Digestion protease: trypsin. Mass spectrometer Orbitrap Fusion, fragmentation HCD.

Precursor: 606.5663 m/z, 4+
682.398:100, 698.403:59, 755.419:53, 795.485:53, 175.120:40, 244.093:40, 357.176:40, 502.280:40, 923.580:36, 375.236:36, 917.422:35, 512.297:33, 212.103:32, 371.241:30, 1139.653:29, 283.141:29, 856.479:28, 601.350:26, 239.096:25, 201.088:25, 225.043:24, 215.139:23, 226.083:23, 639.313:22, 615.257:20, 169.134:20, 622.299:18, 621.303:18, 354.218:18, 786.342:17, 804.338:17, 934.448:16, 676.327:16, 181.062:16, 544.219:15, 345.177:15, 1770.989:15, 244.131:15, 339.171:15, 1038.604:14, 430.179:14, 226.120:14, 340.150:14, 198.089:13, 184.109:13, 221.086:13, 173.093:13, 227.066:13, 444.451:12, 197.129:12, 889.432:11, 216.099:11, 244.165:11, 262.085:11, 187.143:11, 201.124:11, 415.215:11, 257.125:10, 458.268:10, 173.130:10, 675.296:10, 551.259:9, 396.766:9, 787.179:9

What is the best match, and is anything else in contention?
QDLPNAM[Oxidation]NAAEITDKLGLHSLR
Assignment confidence: 99%

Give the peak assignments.
mz,ion
175.120,y1
216.099,a2
226.083,b2-H2O
227.066,b2-NH3
244.093,b2
257.125,int. NAA
283.141,int. PNA
339.171,b3-H2O
340.150,b3-NH3
345.177,int. TDK
357.176,b3
375.236,y3
430.179,int. PNAM[Oxidation]
512.297,y4
544.219,int. PNAM[Oxidation]N
615.257,int. PNAM[Oxidation]NA
621.303,b6-H2O
639.313,b6
682.398,y6
786.342,b7
795.485,y7
923.580,y8
1038.604,y9
1139.653,y10